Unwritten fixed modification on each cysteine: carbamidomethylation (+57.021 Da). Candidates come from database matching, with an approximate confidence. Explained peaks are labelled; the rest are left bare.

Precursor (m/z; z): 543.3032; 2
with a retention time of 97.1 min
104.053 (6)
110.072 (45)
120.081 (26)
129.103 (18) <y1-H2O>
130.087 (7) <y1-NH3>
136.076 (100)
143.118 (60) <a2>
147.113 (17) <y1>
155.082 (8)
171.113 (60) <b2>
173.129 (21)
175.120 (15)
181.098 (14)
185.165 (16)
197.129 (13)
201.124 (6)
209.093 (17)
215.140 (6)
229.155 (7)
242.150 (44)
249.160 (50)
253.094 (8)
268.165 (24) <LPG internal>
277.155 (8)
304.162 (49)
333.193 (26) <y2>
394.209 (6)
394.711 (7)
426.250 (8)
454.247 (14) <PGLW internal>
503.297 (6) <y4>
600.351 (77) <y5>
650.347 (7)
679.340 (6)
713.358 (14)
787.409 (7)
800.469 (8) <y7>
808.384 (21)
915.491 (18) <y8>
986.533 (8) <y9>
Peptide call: VADSLPGLWK
Estimated confidence: 0.99
Modifications: none
Calculated monoisotopic mass: 1084.5917 Da
Precursor error: +0.1 ppm
Explained intensity: 39%
Backbone bonds with an ion: 7 of 9
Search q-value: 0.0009
Measured neutral mass: 1084.592 Da
Order not shown by the fragments: S4-L5, G7-L8

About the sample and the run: Sample source (organism): Homo sapiens. Recorded for this sample: material: brain microvessels; extract: tryptic peptides (FASP). The sample was digested using trypsin. The mass spectrometer used was Q Exactive HF, with HCD as the fragmentation method.